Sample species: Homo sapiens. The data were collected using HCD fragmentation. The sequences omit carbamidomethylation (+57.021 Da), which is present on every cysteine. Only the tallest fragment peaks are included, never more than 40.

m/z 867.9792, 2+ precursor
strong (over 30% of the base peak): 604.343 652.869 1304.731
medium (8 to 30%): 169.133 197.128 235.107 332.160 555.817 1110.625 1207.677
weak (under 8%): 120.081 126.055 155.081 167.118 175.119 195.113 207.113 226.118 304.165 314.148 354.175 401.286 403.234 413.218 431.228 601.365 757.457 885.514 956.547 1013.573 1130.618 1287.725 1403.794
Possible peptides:
- SFPVPPPGAQGVAELLR (very strong, 99%)
Elemental formula: C80H127N21O22; Share of listed intensity explained: 98%; Bonds covered: 12 of 16; Protein's organism: Homo sapiens; Residues the ladder does not order: S1-F2, G11-V12, A13-E14
Fragment assignments: 175.119 (y1), 401.286 (y3), 601.365 (y5), 757.457 (y7), 885.514 (y8), 956.547 (y9), 1013.573 (y10), 1110.625 (y11), 555.817 (y11^2), 1207.677 (y12), 604.343 (y12^2), 1304.731 (y13), 652.869 (y13^2), 1403.794 (y14), 235.107 (b2), 332.160 (b3), 431.228 (b4), 314.148 (b3-H2O), 413.218 (b4-H2O), 207.113 (a2), 304.165 (a3), 403.234 (a4), 155.081 (internal PG), 167.118 (internal PP-CO), 169.133 (internal PV-CO), 195.113 (internal PP), 197.128 (internal PV), 226.118 (internal PGA), 354.175 (internal PGAQ), 120.081 (immonium F)